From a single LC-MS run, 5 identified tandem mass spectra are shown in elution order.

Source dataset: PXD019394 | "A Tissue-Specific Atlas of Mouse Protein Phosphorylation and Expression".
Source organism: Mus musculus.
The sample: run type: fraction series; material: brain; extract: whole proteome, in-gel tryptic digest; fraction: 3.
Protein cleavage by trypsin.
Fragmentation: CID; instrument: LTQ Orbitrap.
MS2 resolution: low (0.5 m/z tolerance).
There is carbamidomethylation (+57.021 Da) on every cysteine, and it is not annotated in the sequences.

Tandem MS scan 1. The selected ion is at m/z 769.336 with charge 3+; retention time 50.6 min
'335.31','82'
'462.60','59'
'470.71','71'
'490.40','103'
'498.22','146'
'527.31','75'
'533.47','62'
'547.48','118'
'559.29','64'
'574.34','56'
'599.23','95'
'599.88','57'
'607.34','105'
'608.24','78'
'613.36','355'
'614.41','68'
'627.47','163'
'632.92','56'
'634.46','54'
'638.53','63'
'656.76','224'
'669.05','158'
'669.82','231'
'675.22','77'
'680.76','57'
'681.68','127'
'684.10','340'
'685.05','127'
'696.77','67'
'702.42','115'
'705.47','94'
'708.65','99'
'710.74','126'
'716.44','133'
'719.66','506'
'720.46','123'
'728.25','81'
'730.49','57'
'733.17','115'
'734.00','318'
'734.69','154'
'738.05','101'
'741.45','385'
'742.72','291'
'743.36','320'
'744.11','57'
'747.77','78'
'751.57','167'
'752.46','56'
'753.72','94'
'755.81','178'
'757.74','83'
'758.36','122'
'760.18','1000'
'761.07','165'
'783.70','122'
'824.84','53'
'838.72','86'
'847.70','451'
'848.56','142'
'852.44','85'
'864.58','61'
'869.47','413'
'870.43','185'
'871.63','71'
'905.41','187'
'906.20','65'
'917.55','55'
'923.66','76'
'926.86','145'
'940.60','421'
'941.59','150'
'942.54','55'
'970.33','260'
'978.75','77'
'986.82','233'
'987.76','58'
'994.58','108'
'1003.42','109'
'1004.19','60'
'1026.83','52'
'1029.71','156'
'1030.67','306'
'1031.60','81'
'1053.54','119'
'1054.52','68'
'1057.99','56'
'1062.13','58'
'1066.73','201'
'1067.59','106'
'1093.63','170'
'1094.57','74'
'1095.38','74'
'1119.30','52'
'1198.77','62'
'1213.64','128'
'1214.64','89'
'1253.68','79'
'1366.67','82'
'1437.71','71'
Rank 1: TKVDDCQFVCIAQQDYCR
How sure: near certain, 99%
Peak assignments: 335.31 is y2, 498.22 is y3 or b8 2+, 547.48 is b9 2+, 559.29 is b5, 607.34 is y9 2+, 613.36 is y4, 614.41 is y4 isotope, 627.47 is b10 2+, 684.10 is b11 2+, 702.42 is b6-NH3, 719.66 is b12 2+, 730.49 is y11 2+, 741.45 is y5, 783.70 is b13 2+, 838.72 is b14-H2O 2+, 847.70 is b14 2+, 852.44 is y6-NH3, 869.47 is y6, 870.43 is y6 isotope, 940.60 is y7, 941.59 is y7 isotope, 986.82 is b16 2+, 994.58 is b8, 1053.54 is y8, 1054.52 is y8 isotope, 1066.73 is b17 2+, 1093.63 is b9, 1094.57 is b9 isotope, 1213.64 is y9, 1214.64 is y9 isotope, 1253.68 is b10, 1366.67 is b11, 1437.71 is b12

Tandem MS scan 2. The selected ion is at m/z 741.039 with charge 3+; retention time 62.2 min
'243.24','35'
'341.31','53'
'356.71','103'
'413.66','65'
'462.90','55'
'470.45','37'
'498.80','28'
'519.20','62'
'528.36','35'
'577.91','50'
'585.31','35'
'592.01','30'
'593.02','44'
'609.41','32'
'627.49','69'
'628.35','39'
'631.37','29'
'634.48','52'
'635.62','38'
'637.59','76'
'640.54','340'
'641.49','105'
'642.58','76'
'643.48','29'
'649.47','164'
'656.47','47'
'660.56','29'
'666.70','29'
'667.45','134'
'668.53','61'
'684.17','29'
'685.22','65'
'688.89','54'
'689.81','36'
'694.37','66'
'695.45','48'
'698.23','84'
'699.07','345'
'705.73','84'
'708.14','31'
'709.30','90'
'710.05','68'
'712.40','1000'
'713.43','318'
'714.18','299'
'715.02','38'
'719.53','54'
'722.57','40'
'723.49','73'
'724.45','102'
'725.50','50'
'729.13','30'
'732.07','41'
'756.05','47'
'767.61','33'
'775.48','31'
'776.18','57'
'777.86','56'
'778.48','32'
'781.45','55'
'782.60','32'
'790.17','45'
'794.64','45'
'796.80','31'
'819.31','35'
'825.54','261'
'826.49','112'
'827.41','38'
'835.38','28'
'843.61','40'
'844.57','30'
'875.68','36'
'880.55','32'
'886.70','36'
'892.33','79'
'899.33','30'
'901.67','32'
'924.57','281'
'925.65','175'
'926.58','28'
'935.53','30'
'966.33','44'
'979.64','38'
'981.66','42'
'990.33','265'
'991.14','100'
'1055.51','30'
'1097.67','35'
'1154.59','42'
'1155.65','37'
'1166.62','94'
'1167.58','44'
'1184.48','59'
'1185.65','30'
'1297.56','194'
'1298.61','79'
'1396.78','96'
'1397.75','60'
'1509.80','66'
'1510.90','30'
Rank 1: IEPIDVEEGDSIVLPCNPPK
How sure: near certain, 99%
Peak assignments: 243.24 is b2, 341.31 is y3, 356.71 is y6 2+, 640.54 is b12-H2O 2+, 649.47 is b6-H2O or b12 2+, 667.45 is b6, 668.53 is b6 isotope, 694.37 is y6-H2O, 699.07 is b13 2+, 712.40 is y6, 825.54 is y7, 826.49 is y7 isotope, 924.57 is y8, 925.65 is y8 isotope, 990.33 is y18 2+, 1097.67 is b10, 1166.62 is b11-H2O, 1167.58 is b11-H2O isotope, 1297.56 is b12, 1298.61 is b12 isotope, 1396.78 is b13, 1397.75 is b13 isotope, 1509.80 is b14, 1510.90 is b14 isotope

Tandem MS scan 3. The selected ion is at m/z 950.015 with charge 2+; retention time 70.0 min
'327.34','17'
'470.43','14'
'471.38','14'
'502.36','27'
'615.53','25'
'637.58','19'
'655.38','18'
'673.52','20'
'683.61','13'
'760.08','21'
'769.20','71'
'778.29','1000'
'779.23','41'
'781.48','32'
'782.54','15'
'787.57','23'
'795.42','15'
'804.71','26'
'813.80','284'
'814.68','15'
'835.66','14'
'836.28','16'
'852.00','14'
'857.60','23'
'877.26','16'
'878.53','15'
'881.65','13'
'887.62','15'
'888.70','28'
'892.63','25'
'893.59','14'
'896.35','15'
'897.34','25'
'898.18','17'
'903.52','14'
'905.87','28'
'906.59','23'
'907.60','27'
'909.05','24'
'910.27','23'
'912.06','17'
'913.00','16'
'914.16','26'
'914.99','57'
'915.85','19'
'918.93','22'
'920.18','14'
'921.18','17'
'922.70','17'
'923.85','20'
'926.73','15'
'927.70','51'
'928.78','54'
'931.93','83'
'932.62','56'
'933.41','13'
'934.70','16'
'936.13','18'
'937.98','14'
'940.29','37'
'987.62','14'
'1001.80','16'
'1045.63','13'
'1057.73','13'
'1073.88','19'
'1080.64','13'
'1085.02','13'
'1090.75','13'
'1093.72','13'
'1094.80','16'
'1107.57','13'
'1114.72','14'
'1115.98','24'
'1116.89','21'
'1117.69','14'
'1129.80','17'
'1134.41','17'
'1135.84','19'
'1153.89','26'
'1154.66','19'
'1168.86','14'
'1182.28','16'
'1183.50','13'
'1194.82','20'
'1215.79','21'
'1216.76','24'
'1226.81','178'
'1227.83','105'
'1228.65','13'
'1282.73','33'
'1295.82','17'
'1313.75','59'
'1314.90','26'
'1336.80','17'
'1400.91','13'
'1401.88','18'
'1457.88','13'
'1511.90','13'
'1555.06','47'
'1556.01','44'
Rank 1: WSAPGSSPQLTTAILEIK
How sure: near certain, 99%
Peak assignments: 502.36 is y4, 615.53 is y5, 778.29 is y15 2+, 787.57 is y7, 813.80 is y16 2+, 888.70 is y8, 1226.81 is y11, 1227.83 is y11 isotope, 1313.75 is y12, 1314.90 is y12 isotope, 1555.06 is y15, 1556.01 is y15 isotope

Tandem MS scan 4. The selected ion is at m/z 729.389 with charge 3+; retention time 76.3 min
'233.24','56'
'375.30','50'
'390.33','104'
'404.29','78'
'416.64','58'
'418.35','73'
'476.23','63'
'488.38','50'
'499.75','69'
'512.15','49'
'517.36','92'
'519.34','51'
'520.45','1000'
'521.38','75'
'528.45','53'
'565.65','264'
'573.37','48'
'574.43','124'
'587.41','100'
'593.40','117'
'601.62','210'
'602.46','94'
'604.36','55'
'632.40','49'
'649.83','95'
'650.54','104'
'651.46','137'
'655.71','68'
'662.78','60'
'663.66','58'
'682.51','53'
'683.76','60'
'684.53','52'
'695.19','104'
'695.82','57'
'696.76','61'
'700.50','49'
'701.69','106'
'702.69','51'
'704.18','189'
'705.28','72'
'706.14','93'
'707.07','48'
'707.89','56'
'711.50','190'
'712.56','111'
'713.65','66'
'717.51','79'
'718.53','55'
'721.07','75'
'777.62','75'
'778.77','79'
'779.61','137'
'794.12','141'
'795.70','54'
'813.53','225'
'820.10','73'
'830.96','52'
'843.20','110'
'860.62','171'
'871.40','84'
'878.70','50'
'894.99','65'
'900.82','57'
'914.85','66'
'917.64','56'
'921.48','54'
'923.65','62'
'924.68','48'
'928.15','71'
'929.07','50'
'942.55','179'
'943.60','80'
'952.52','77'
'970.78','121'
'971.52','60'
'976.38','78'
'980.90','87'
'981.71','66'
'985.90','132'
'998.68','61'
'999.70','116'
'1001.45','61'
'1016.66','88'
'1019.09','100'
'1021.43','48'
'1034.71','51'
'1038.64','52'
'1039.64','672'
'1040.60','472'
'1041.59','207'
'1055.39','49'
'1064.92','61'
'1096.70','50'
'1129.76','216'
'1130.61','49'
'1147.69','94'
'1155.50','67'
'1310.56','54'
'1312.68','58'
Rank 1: LLQFVTGTSSIPYEGFASLR
How sure: near certain, 99%
Peak assignments: 375.30 is y3, 390.33 is y7 2+, 520.45 is y9 2+, 565.65 is b11-H2O 2+, 574.43 is b11 2+, 593.40 is y5, 601.62 is b5, 602.46 is b5 isotope, 650.54 is y6, 779.61 is y7, 843.20 is y16 2+, 860.62 is b8, 871.40 is b16 2+, 942.55 is y8, 943.60 is y8 isotope, 980.90 is y18 2+, 1016.66 is b10-H2O, 1034.71 is b10, 1039.64 is y9, 1040.60 is y9 isotope, 1129.76 is b11-H2O, 1130.61 is b11-H2O isotope, 1147.69 is b11

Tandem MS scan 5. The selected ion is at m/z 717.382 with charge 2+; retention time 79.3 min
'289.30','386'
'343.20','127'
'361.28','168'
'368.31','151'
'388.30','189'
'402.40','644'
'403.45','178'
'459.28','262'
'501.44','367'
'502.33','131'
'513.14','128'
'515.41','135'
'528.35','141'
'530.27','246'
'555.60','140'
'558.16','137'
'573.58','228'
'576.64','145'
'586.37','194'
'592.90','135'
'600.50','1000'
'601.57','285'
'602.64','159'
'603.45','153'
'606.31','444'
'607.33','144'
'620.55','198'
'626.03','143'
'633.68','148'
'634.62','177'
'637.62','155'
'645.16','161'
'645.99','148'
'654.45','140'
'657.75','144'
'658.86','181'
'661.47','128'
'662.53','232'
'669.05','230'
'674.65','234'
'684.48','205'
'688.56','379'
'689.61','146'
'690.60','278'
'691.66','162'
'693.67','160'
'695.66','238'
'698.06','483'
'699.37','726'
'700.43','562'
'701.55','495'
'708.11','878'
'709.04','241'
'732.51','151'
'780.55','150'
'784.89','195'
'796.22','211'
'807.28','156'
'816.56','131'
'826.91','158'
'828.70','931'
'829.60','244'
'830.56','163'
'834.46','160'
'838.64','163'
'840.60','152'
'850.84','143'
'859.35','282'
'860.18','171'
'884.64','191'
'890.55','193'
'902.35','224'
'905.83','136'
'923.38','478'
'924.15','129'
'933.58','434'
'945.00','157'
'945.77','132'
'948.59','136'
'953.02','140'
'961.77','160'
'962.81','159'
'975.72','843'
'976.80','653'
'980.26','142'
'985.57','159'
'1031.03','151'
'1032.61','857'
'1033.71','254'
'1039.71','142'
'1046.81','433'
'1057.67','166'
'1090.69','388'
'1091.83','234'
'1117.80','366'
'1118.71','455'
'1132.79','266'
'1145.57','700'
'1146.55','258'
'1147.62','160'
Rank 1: GCVAAFLDVVIGGR
How sure: near certain, 99%
Peak assignments: 289.30 is y3 or a3, 388.30 is b4, 402.40 is y4, 403.45 is y4 isotope, 459.28 is b5, 501.44 is y5, 502.33 is y5 isotope, 600.50 is y6, 601.57 is y6 isotope, 606.31 is b6, 607.33 is b6 isotope, 828.70 is y8, 829.60 is y8 isotope, 834.46 is b8, 933.58 is b9, 975.72 is y9, 976.80 is y9 isotope, 1032.61 is b10, 1033.71 is b10 isotope, 1046.81 is y10, 1117.80 is y11